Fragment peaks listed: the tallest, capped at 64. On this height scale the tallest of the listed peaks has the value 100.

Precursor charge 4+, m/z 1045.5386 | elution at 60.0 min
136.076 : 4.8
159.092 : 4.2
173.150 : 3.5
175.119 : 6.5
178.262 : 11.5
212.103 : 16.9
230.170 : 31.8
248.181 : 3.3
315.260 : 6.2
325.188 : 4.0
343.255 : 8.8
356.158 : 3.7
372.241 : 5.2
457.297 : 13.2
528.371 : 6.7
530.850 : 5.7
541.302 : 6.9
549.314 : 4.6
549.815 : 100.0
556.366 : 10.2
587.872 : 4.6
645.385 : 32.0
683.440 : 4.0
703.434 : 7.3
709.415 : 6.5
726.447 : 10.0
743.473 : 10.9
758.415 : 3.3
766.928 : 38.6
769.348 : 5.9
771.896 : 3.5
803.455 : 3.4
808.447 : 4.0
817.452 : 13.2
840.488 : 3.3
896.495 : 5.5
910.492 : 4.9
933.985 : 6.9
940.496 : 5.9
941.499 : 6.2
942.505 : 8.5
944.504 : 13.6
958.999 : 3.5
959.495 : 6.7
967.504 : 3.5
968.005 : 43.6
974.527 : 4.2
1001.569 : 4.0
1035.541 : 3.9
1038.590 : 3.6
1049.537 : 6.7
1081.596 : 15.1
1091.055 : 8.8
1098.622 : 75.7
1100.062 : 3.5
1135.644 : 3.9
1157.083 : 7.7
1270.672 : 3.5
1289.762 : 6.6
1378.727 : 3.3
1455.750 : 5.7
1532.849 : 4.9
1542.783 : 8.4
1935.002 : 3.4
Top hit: (+229.16)-LNVFK(+229.16)NDQDTWDYTNPNLSGQGDPGSNPNK(+229.16)R (confidence 0.99)
Modified residues: a TMT 6/10/11-plex tag on the N-terminus, a TMT 6/10/11-plex tag on K5 and a TMT 6/10/11-plex tag on K30
Chemical formula: C173[13C]12H283N48[15N]3O59
Intensity explained: 86%
Cleavages seen: 22 of 30
Observed mass: 4178.125 Da
Residues whose order the peaks leave open: P16-L18, G20-Q21, G22-D23, G25-N27, P28-K30
Peak annotations: y1 (175.119), y4 (743.473), y4²⁺ (372.241), y7 (1001.569), y8 (1098.622), y8²⁺ (549.815), y10 (1270.672), y12 (1455.750), y13 (1542.783), y13²⁺ (771.896), y16²⁺ (933.985), b1 (343.255), b2 (457.297), b3 (556.366), b4 (703.434), b5²⁺ (530.850), b6²⁺ (587.872), b7 (1289.762), b7²⁺ (645.385), b8²⁺ (709.415), b9 (1532.849), b9²⁺ (766.928), b10²⁺ (817.452), b11²⁺ (910.492), b12 (1935.002), b12²⁺ (968.005), b13²⁺ (1049.537), b14²⁺ (1100.062), b15²⁺ (1157.083), y4-NH3 (726.447), y5-NH3 (840.488), y8-NH3 (1081.596), y8-NH3²⁺ (541.302), b9-NH3²⁺ (758.415), b10-H2O²⁺ (808.447), b12-H2O²⁺ (958.999), b12-NH3²⁺ (959.495), b14-H2O²⁺ (1091.055), a1 (315.260), a3 (528.371), NP internal (212.103), PNL internal (325.188), PGSN internal (356.158), Y immonium (136.076), W immonium (159.092), intact tag (230.170)

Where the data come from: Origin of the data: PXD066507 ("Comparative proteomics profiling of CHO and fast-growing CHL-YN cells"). The material is from Cricetulus griseus. Sample conditions: tmt channels: CHO-K1-IgG cells, CHL-YN-IgG cells, lung tissue (triplicates); fraction: 24. The protein sample was treated with trypsin for digestion. Measured on Orbitrap Fusion Lumos (HCD).